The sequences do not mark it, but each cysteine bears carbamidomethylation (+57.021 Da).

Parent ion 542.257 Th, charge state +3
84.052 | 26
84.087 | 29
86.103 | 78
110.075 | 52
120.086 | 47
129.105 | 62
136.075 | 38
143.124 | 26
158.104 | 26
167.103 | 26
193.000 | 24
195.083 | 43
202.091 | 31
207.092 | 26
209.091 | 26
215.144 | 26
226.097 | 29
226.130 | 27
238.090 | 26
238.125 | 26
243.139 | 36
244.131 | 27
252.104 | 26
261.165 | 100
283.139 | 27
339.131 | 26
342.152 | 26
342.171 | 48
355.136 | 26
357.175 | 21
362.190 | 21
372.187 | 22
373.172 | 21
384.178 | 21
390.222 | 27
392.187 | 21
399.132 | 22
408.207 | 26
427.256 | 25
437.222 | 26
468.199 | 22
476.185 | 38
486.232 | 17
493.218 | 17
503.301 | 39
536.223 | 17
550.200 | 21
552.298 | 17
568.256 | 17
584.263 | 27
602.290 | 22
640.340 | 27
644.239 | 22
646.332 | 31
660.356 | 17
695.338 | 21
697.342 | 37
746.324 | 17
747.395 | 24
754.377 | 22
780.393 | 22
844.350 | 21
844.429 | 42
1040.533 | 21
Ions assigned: y4-H2O++ = 243.139 | y2-NH3 = 244.131 | y2 = 261.165 | y3-H2O = 372.187 | y3-NH3 = 373.172 | y4 = 503.301 | y5 = 640.340 | y6 = 697.342 | y7 = 844.429
Best hit: M[Oxidation]SNATM[Oxidation]LFGHIENK, fairly confident, 90%
Mods: oxidation on M1 and oxidation on M6 | Chemical formula: C68H109N19O23S2 | Theoretical neutral mass: 1623.7385 Da | Matched intensity: 19% | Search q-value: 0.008 | Order not shown by the fragments: M1-L7, I11-E12, N13-K14

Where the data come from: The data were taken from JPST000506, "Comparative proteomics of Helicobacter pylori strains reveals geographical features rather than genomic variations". The sample: organism: Helicobacter pylori. Cleavage enzyme: trypsin.